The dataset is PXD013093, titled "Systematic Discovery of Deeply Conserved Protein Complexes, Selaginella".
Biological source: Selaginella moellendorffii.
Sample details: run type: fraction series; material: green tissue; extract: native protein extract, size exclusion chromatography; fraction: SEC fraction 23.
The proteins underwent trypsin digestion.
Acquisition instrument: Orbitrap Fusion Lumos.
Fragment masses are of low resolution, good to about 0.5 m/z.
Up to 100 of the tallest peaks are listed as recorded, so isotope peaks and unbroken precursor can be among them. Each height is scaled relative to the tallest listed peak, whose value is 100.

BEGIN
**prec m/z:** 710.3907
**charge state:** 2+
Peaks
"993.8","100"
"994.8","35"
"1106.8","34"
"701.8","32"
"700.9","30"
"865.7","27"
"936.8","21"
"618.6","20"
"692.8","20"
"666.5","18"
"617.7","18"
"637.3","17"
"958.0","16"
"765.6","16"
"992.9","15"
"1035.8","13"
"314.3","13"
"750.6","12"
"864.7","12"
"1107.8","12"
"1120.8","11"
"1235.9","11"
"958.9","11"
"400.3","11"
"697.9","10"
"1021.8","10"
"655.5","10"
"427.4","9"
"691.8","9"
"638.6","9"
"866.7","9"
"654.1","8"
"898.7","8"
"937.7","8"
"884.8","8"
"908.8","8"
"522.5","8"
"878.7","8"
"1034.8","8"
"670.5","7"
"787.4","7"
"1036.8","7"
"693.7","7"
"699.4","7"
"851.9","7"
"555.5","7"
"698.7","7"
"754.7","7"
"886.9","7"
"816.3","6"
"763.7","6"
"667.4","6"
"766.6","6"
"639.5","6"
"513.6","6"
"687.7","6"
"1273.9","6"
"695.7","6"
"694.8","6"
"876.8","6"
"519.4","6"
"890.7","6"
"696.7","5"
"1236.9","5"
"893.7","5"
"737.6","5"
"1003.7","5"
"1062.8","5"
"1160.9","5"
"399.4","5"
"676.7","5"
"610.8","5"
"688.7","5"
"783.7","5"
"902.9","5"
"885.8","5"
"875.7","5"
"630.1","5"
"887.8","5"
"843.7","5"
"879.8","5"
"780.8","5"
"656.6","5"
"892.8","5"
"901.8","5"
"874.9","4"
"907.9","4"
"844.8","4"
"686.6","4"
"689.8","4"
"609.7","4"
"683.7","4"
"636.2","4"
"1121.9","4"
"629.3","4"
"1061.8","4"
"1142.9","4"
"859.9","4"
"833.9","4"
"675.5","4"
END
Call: IAEIGADLDYVLK
Probability: 99%
Lower-ranked matches: n/a
PTMs: none
Mass error: +0.8 ppm
Backbone bonds with an ion: 12 of 12
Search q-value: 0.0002
Order not fixed by the main ion series: none
Interpreted peaks: 522.5 y4; 750.6 y6; 865.7 y7; 936.8 y8; 993.8 y9; 1106.8 y10; 1235.9 y11; 618.6 y11++; 654.1 y12++; 314.3 b3; 427.4 b4; 555.5 b6; 670.5 b7; 783.7 b8; 898.7 b9; 1061.8 b10; 1160.9 b11; 1273.9 b12; 765.6 b8-H2O; 1142.9 b11-H2O; 399.4 a4; 701.8 precursor-H2O++; 766.6 b8-H2O isotope; 866.7 y7 isotope; 937.7 y8 isotope; 994.8 y9 isotope; 1107.8 y10 isotope; 1236.9 y11 isotope